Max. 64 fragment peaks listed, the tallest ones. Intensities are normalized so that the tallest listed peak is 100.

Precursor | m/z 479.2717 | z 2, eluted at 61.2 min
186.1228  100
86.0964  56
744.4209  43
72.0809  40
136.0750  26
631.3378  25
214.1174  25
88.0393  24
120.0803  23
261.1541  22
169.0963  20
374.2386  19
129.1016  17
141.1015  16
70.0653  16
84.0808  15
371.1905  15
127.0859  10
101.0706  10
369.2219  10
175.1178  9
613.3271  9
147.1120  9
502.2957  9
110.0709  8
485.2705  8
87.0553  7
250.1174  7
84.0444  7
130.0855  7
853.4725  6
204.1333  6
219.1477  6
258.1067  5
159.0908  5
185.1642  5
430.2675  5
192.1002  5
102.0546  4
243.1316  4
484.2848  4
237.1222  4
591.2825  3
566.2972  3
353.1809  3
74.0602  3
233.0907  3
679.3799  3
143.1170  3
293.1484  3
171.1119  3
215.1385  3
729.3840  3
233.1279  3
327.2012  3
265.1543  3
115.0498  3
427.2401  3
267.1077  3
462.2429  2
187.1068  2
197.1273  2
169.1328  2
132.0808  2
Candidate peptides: {"NVIEQLGGK": "high"}
Calculated mass: 956.5291 Da
Precursor error: -0.3 ppm
Matched intensity: 66%
Bonds covered: 7 of 8
Source protein: V-type proton ATPase subunit H (MEDL_20398, A0A8S3RBV9)
Position in protein: 402-410
Residues whose order the peaks leave open: N1-V2
Peak assignments:
186.1228  100 <a2>
86.0964  56 <imm. L/I>
744.4209  43 <y7>
72.0809  40 <imm. V>
136.0750  26 <?>
631.3378  25 <y6>
214.1174  25 <b2>
88.0393  24 <?>
120.0803  23 <?>
261.1541  22 <y3>
169.0963  20 <?>
374.2386  19 <y4>
129.1016  17 <y1-H2O>
141.1015  16 <?>
70.0653  16 <?>
84.0808  15 <imm. K-NH3>
371.1905  15 <internal IEQ>
127.0859  10 <?>
101.0706  10 <imm. Q>
369.2219  10 <?>
175.1178  9 <?>
613.3271  9 <y6-H2O>
147.1120  9 <y1>
502.2957  9 <y5>
110.0709  8 <?>
485.2705  8 <y5-NH3>
87.0553  7 <a1>
250.1174  7 <?>
84.0444  7 <imm. E-H2O>
130.0855  7 <y1-NH3>
853.4725  6 <?>
204.1333  6 <y2>
219.1477  6 <?>
258.1067  5 <internal EQ>
159.0908  5 <?>
185.1642  5 <?>
430.2675  5 <?>
192.1002  5 <?>
102.0546  4 <imm. E>
243.1316  4 <internal IE>
484.2848  4 <?>
237.1222  4 <?>
591.2825  3 <?>
566.2972  3 <?>
353.1809  3 <internal IEQ-H2O>
74.0602  3 <?>
233.0907  3 <?>
679.3799  3 <b6-H2O>
143.1170  3 <internal LG-CO>
293.1484  3 <?>
171.1119  3 <internal LG>
215.1385  3 <internal IE-CO>
729.3840  3 <?>
233.1279  3 <?>
327.2012  3 <b3>
265.1543  3 <?>
115.0498  3 <internal GG>
427.2401  3 <?>
267.1077  3 <?>
462.2429  2 <?>
187.1068  2 <y2-NH3>
197.1273  2 <?>
169.1328  2 <?>
132.0808  2 <?>

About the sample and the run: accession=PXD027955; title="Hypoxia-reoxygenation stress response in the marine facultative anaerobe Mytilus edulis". Sampled organism(s): Mytilus edulis. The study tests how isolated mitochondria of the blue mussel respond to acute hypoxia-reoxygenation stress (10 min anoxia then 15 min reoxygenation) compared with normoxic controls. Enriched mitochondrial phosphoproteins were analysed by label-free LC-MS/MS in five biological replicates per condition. Recorded for this sample: material: digestive gland mitochondria; extract: phosphoprotein enrichment; treatment: normoxic control. Proteins were subjected to digestion with trypsin. Note that the instrument was Q Exactive.